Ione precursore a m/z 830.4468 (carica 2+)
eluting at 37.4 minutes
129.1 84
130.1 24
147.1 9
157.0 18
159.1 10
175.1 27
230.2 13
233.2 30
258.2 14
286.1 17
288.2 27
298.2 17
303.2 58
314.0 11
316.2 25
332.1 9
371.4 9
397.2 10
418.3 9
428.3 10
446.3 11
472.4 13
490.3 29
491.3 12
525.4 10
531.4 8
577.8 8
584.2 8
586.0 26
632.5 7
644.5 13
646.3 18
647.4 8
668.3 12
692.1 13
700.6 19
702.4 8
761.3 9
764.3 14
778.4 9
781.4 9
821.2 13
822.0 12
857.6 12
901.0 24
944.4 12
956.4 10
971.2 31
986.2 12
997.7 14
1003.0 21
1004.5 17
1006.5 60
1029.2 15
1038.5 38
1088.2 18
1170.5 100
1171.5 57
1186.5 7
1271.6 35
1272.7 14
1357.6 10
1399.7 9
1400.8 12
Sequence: FIKTPEYLHIDQR (prob. 99%)
Share of listed intensity explained: 42%
Cleavages seen: 10 of 12
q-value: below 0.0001
Taxon: Homo sapiens
Precursor neutral mass: 1658.879 Da
Assigned peaks:
y1-H2O: 157.0
y1: 175.1
a2: 233.2
y2-NH3: 286.1
y2: 303.2
y3: 418.3
b4-H2O: 472.4
b4: 490.3
b4 13C: 491.3
y4: 531.4
y9²⁺: 586.0
y5: 668.3
y11²⁺: 700.6
y6: 781.4
y7: 944.4
y9: 1170.5
y9 13C: 1171.5
y10: 1271.6
y10 13C: 1272.7
b11: 1357.6
y11: 1399.7

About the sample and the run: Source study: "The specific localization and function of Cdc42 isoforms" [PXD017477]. This one is from Homo sapiens. GFP-Trap pull-down from transfected HEK cell lysates, on-bead trypsin/LysC digestion, C18 StageTip desalting; nanoLC C18 50 cm, 100 min gradient, Orbitrap Fusion with HCD and ion-trap MS/MS; Sequest HT/Proteome Discoverer search results (.msf). Sample conditions: strain: HEK; material: cell lysate; extract: GFP-Trap immunoprecipitation, on-bead trypsin/LysC digest; time: 2 days after transfection. Protease for the digest: trypsin. Mass spectrometer: Orbitrap Fusion. Fragmentation method: HCD. Expect fragment mass errors of up to 0.5 m/z.